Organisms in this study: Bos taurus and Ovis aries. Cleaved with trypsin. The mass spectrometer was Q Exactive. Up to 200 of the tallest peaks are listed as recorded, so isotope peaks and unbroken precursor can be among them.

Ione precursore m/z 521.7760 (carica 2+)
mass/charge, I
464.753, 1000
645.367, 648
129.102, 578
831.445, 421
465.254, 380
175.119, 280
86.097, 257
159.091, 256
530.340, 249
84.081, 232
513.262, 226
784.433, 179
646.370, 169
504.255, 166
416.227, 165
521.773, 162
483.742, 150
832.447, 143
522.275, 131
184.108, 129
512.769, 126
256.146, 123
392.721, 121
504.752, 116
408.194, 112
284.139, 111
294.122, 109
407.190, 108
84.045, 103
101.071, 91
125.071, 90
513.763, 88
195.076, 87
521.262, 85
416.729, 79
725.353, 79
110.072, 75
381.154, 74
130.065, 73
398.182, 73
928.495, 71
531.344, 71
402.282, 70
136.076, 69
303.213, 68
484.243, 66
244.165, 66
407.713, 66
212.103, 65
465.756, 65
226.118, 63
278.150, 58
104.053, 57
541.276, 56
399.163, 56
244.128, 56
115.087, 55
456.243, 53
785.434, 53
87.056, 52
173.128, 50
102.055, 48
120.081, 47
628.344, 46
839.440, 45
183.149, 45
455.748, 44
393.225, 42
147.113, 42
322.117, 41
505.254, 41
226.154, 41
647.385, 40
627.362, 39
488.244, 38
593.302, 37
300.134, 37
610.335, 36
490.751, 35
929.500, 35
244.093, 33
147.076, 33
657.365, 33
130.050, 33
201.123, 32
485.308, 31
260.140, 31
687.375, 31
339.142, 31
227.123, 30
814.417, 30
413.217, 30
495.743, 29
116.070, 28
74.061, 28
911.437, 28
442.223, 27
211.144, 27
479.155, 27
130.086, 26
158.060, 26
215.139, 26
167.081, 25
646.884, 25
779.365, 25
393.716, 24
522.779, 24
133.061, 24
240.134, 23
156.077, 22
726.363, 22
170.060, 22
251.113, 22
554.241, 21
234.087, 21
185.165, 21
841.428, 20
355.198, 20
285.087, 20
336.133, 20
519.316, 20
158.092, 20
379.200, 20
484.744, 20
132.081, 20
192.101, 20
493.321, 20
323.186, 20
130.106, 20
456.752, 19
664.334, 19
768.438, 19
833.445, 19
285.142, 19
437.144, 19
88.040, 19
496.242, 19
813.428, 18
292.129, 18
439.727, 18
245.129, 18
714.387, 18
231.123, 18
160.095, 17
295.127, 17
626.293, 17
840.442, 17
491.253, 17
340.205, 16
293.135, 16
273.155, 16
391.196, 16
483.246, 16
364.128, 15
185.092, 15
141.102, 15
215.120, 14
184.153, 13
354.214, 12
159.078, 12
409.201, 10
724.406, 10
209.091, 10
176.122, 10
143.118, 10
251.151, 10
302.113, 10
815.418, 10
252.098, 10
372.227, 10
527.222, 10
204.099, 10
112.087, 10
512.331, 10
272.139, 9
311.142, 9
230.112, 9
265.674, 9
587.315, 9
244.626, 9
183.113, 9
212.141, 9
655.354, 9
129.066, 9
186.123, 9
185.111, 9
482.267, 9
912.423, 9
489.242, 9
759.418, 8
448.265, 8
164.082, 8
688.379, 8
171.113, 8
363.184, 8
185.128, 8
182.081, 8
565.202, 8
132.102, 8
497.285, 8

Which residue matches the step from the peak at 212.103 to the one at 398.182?
The residue mass of tryptophan (W) is 186.079, which matches the gap of 186.079.

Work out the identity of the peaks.
y1 +R = 175.119 | y2 +K = 303.213 | y3 +V = 402.282 | y4 +Q = 530.340 | y4++ = 265.674 | y5 +D = 645.367 | y5++ = 323.186 | y6 +W = 831.445 | y6++ = 416.227 | y7 +P = 928.495 | y7++ = 464.753 | b2 +NP = 212.103 | b3 +W = 398.182 | y1-NH3 = 158.092 | y4-H2O = 512.331 | y5-H2O = 627.362 | y5-NH3 = 628.344 | y6-H2O = 813.428 | y6-NH3 = 814.417 | y6-NH3++ = 407.713 | y7-H2O++ = 455.748 | y7-NH3++ = 456.243 | b2-NH3 = 195.076 | b3-NH3 = 381.154 | a1 = 87.056 | a2 = 184.108 | parent-H2O++ = 512.769 | parent-NH3++ = 513.262 | parent++ = 521.773 | int(DQ) = 244.093 | int(PW-CO) = 256.146 | int(PW) = 284.139 | int(WD) = 302.113 | int(PWD) = 399.163 | int(PWDQ) = 527.222 | int(PWDQV) = 626.293 | imm Q-NH3 = 84.045 | imm K-NH3 = 84.081 | imm D = 88.040 | imm Q = 101.071 | imm R-NH3 = 112.087 | imm W = 159.091 | imm W M+1 = 160.095 | y1 M+1 = 176.122 | a2 M+1 = 185.111 | int(PW) M+1 = 285.142 | y6++ M+1 = 416.729 | y7++ M+1 = 465.254 | y7++ M+2 = 465.756 | parent-NH3++ M+1 = 513.763 | parent++ M+1 = 522.275 | parent++ M+2 = 522.779 | y4 M+1 = 531.344 | y5 M+1 = 646.370 | y6-NH3 M+1 = 815.418 | y6 M+1 = 832.447 | y6 M+2 = 833.445 | y7 M+1 = 929.500

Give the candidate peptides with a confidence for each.
1. NPWDQVKR	firm

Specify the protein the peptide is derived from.
Alpha-S2-casein (CSN1S2, P02663, Bos taurus), residues 122 to 129; the same sequence is also encoded elsewhere (other genes: 3).

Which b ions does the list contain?
b2 and b3.

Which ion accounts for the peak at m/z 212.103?
m/z 212.103: b2, the first 2 residues (NP), charge 1+.

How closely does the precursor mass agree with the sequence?
A theoretical m/z of 521.7751 puts the error at +1.8 ppm.